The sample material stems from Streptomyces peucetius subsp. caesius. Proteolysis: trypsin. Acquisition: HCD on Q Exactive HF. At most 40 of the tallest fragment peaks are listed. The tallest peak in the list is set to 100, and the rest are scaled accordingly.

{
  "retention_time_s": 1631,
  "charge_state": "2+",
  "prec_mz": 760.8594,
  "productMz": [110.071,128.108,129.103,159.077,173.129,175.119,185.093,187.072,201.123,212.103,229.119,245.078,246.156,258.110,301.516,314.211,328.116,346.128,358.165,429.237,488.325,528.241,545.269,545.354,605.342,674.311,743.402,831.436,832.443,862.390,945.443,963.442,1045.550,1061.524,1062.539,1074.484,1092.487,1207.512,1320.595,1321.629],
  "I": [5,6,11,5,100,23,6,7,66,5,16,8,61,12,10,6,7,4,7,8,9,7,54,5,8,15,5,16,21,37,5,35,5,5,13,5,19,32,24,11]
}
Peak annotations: {"173.129": "a2", "201.123": "b2", "246.156": "y2", "545.269": "y5", "862.390": "y8", "963.442": "y9", "1207.512": "y11", "1320.595": "y12", "175.119": "y1", "1092.487": "y10", "229.119": "int(LD)", "674.311": "y6", "245.078": "int(DE)", "429.237": "b4", "187.072": "int(DA)", "328.116": "int(DET-H2O)", "528.241": "y5-NH3", "185.093": "int(PS)", "314.211": "b3", "1074.484": "y10-H2O", "159.077": "int(DA-CO)", "945.443": "y9-H2O", "346.128": "int(DET)"}
Candidates, best first: {"TVLDETTSEPSDAR": 0.99}
Modifications: none
Chemical formula: C61H101N17O28
Monoisotopic mass: 1519.7002 Da
Precursor error: +2.7 ppm
Explained intensity: 78%
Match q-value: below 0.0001
Protein: Acyl-CoA carboxylase subunit beta (OGH68_26200, A0ABY6IC74)
Position in protein: 2-15
Order not shown by the fragments: T1-V2, T7-S8, P10-D12
Another precursor seems to contribute: AADAQTEPEPVYAR/2 at m/z 759.37, with b3 258.110, y5 605.342, y7 831.436, y9 1061.524